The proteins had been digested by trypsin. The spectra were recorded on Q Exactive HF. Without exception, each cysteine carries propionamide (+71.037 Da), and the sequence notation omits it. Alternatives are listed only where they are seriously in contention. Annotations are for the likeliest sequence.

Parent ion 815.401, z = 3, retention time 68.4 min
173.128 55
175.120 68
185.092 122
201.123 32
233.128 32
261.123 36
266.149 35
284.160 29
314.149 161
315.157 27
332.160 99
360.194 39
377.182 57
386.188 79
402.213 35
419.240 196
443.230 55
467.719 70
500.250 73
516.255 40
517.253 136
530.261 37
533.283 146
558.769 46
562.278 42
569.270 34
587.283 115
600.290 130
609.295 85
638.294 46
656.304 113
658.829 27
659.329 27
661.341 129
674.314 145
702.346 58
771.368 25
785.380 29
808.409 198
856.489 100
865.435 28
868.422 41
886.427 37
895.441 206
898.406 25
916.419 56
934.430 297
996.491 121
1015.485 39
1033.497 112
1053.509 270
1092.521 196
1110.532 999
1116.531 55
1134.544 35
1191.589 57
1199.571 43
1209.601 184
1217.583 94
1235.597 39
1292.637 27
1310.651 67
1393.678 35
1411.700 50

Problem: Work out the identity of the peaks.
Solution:
ion	m/z
y1 +R	175.120
y3 +PF	419.240
y4 +N	533.283
y5 +Q	661.341
y6 +F	808.409
y7 +S	895.441
y8 +T	996.491
y9 +G	1053.509
y10 +G	1110.532
y11 +V	1209.601
y12 +T	1310.651
y13 +T	1411.700
b2 +PS	185.092
b3 +F	332.160
b5 +PA	500.250
b6 +S	587.283
b7 +S	674.314
b8 +P	771.368
b9 +Y	934.430
b10 +V	1033.497
b11 +T	1134.544
b12 +T	1235.597
y3-NH3	402.213
y4-NH3	516.255
y10-H2O	1092.521
y11-H2O	1191.589
y12-H2O	1292.637
y13-H2O	1393.678
b3-H2O	314.149
b6-H2O	569.270
b7-H2O	656.304
b9-H2O	916.419
b10-H2O	1015.485
b11-H2O	1116.531
b12-H2O	1217.583
internal VT-CO	173.128
internal VT	201.123
internal PY-CO	233.128
internal PY	261.123
internal PYV	360.194

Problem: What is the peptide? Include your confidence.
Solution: PSFPASSPYVTTVGGTSFQNPFR 0.99

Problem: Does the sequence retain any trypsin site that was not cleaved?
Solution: There are none.